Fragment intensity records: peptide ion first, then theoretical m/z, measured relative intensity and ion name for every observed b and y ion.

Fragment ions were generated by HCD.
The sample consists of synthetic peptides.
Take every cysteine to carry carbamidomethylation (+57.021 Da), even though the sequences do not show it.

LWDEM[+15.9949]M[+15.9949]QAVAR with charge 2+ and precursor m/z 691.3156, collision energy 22
1082.460|100 = y(9)
300.171|99 = b(2)
246.156|64 = y(2)
634.774|61 = y(10)++
541.734|29 = y(9)++
345.224|25 = y(3)
415.198|25 = b(3)
175.119|23 = y(1)
967.434|21 = y(8)
416.262|18 = y(4)
838.391|16 = y(7)
1136.475|15 = b(9)
544.320|11 = y(5)
544.240|9 = b(4)
1037.407|7 = b(8)
1207.512|6 = b(10)
484.220|4 = y(8)++
966.370|4 = b(7)
419.699|3 = y(7)++
1268.540|2 = y(10)

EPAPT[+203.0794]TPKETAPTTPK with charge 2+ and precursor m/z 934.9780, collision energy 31
244.166|100 = y(2)
1069.589|82 = y(10)
543.314|34 = y(5)
786.412|19 = y(13)++
345.213|16 = y(3)
870.457|8 = y(15)++
585.822|6 = y(11)++
614.351|6 = y(6)
715.398|6 = y(7)
844.441|6 = y(8)
1170.636|6 = y(11)
298.140|4 = b(3)

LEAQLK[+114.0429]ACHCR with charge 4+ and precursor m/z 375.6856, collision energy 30
703.276|100 = y(5)
473.211|65 = y(6)++
472.209|54 = y(3)
632.239|53 = y(4)
352.142|48 = y(5)++
529.753|44 = y(7)++
335.150|40 = y(2)
243.134|36 = b(2)
175.119|21 = y(1)
316.623|18 = y(4)++
236.608|13 = y(3)++
314.171|9 = b(3)
945.414|9 = y(6)
442.230|7 = b(4)
593.782|3 = y(8)++
629.301|3 = y(9)++

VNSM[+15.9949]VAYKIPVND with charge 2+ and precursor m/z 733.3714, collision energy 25
444.209|100 = y(4)
1022.534|91 = b(9)
919.488|63 = y(8)
248.088|39 = y(2)
1218.655|27 = b(11)
848.451|25 = y(7)
448.186|22 = b(4)
1018.557|20 = y(9)
685.388|19 = y(6)
547.254|16 = b(5)
557.293|11 = y(5)
618.292|10 = b(6)
781.355|9 = b(7)
301.151|7 = b(3)
560.297|7 = b(10)++
909.450|5 = b(8)
1165.592|5 = y(10)
609.831|4 = b(11)++
583.300|3 = y(10)++
666.853|3 = b(12)++

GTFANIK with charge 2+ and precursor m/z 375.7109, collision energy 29
592.345|100 = y(5)
445.277|95 = y(4)
159.076|34 = b(2)
374.240|31 = y(3)
147.113|25 = y(1)
260.197|23 = y(2)
296.676|11 = y(5)++
347.200|2 = y(6)++

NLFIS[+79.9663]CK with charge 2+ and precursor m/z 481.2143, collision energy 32
228.134|100 = b(2)
307.143|81 = y(2)
147.113|65 = y(1)
375.203|58 = b(3)
734.294|39 = y(5)
474.142|33 = y(3)
488.287|9 = b(4)